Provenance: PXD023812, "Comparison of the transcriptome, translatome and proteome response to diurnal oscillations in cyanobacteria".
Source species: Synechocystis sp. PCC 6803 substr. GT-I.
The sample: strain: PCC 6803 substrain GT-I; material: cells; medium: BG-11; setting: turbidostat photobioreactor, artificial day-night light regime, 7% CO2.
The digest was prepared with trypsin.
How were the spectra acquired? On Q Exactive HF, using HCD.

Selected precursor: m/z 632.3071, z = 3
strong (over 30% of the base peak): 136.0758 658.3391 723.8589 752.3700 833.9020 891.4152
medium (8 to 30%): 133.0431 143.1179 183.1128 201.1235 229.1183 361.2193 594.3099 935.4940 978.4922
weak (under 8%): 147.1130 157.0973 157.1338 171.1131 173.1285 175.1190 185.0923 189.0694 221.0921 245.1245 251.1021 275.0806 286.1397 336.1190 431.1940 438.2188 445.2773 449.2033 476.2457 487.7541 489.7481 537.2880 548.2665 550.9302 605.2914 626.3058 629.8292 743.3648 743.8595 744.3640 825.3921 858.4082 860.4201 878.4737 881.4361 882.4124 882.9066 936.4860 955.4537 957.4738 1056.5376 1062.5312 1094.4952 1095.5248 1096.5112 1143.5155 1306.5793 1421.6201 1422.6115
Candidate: IDYGMGANVVNREDVSR
Match probability: 0.99
Alternative assignments: nothing close
Modifications: none; Mass error: -0.4 ppm; Explained intensity: 82%; Cleavages seen: 14 of 16; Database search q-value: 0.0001; Protein: Cation or drug efflux system protein (slr0794, Q55935); Protein positions: 800-816; Taxon: Synechocystis sp.; Neutral mass: 1893.899 Da
Assigned peaks: immonium Y (136.0758); y1 (175.1190); int GM (189.0694); a2 (201.1235); int YG (221.0921); b2 (229.1183); y2-NH3 (245.1245); int DYG (336.1190); y3 (361.2193); b4-H2O (431.1940); y7++ (438.2188); b4 (449.2033); y4 (476.2457); y8++ (487.7541); y9++ (537.2880); y10++ (594.3099); y5 (605.2914); parent-H2O+++ (626.3058); y11++ (629.8292); y12++ (658.3391); y13++ (723.8589); y14-NH3++ (743.8595); y6-NH3 (744.3640); y14++ (752.3700); y15-NH3++ (825.3921); y15++ (833.9020); y7-NH3 (858.4082); y16-H2O++ (882.4124); y16-NH3++ (882.9066); y16++ (891.4152); y8-NH3 (957.4738); y9-NH3 (1056.5376)